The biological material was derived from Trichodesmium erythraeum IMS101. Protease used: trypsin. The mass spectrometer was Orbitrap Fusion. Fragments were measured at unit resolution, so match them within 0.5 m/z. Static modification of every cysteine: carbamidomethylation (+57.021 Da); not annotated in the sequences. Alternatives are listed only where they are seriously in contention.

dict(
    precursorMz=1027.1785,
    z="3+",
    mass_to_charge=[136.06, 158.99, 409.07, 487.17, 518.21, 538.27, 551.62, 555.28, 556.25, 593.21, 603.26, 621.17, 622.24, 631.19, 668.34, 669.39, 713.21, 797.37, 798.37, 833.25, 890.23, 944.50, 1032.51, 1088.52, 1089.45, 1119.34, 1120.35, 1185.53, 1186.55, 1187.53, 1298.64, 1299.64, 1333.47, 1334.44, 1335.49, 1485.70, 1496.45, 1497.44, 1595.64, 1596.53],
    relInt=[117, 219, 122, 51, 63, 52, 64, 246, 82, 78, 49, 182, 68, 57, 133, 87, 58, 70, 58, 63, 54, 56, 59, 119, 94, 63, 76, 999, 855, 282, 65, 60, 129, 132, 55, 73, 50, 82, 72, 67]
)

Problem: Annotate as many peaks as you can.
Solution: 555.28 = y5 | 668.34 = y6 | 797.37 = y7 | 944.50 = y8 | 1088.52 = y10 | 1185.53 = y11 | 1298.64 = y12 | 409.07 = b4 | 621.17 = b6 | 833.25 = b8 | 890.23 = b9 | 1119.34 = b11 | 1333.47 = b13 | 1496.45 = b14 | 1595.64 = b15 | 538.27 = y5-NH3 | 603.26 = b6-H2O | 136.06 = Imm-Y | 158.99 = Imm-W | 556.25 = y5 iso1 | 622.24 = b6 iso1 | 1089.45 = y10 iso1 | 1186.55 = y11 iso1 | 1299.64 = y12 iso1 | 1334.44 = b13 iso1 | 1596.53 = b15 iso1

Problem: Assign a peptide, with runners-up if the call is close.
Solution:
#1 HGVDPDPDGTQVDYVWIPGSFEIPLVAR, probability 99%

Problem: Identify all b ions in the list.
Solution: b4, b6, b8, b9, b11, b13, b14 and b15.

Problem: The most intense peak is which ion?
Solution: m/z: 1185.53 | Ion: y11 | Description: the last 11 residues (PGSFEIPLVAR), charge 1+

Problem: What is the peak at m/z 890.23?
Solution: m/z 890.23 represents b9, namely the first 9 residues (HGVDPDPDG), charge 1+.